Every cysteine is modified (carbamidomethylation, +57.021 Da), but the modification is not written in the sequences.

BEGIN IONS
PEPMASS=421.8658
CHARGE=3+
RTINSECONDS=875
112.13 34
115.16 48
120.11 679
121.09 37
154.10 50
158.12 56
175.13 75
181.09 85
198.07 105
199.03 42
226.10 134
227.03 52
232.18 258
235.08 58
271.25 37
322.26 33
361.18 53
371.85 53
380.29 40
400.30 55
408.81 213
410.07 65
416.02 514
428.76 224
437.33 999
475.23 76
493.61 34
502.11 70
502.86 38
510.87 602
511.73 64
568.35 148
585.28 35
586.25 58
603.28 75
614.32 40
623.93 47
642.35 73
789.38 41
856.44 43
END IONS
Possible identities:
#1 QDFGGRQNEGR: 99%
Modifications: none; Calculated mass: 1262.5752 Da; Intensity explained: 77%; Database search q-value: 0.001; Protein: DUF2171 domain-containing protein (N4G62_07690, A0ABU5LPN5); Residues: 92-102; Neutral mass: 1262.576 Da; Stretches of unproven order: none
Peak identities:
mz,ion
120.11,Imm-F
158.12,y1-NH3
175.13,y1
181.09,y3²⁺
226.10,b2-H2O
232.18,y2
361.18,y3
380.29,y6²⁺
408.81,y7²⁺
416.02,precursor-H2O³⁺
437.33,y8²⁺
475.23,y4
510.87,y9²⁺
568.35,y10²⁺
585.28,y5-H2O
586.25,y5-NH3
603.28,y5
789.38,b7
856.44,y8-NH3

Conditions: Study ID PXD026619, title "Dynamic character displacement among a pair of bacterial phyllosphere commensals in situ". Species listed for the study: Rhizobium sp. Leaf68 and Sphingomonas sp. Leaf257. Digestion of the proteins employed trypsin. Acquisition: HCD on Orbitrap Fusion. Fragment m/z values are accurate only to about 0.5.